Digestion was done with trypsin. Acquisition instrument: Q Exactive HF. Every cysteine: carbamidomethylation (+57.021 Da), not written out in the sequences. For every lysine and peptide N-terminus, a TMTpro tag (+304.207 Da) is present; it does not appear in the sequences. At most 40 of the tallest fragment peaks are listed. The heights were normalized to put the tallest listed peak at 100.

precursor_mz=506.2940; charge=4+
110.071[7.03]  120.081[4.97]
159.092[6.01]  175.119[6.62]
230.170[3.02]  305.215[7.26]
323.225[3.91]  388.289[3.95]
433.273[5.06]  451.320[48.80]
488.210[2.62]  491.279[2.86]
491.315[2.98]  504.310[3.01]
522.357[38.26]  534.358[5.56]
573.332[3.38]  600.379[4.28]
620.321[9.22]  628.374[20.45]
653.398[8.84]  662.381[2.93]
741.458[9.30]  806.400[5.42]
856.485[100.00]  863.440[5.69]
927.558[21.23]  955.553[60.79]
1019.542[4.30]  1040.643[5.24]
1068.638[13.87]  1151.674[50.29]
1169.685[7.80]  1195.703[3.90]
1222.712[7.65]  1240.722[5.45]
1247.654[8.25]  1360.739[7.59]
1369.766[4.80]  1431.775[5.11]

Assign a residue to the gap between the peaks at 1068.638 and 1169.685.
The residue mass of threonine (T) is 101.048, which matches the gap of 101.047.

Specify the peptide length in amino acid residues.
13 residues in total.

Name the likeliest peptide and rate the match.
VSHIDVITAEMAK
Match confidence: 0.99

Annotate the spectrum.
Imm-H	110.071
cleaved tag	305.215
y1+	451.320
b2+	491.315
y2+	522.357
a3+	600.379
b3+	628.374
y3+	653.398
b4+	741.458
b5+	856.485
a6+	927.558
b6+	955.553
a7+	1040.643
b7+	1068.638
b8-H2O+	1151.674
b8+	1169.685
b9-H2O+	1222.712
b9+	1240.722
b10+	1369.766

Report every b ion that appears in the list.
b2, b3, b4, b5, b6, b7, b8, b9 and b10.

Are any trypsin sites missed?
It has none.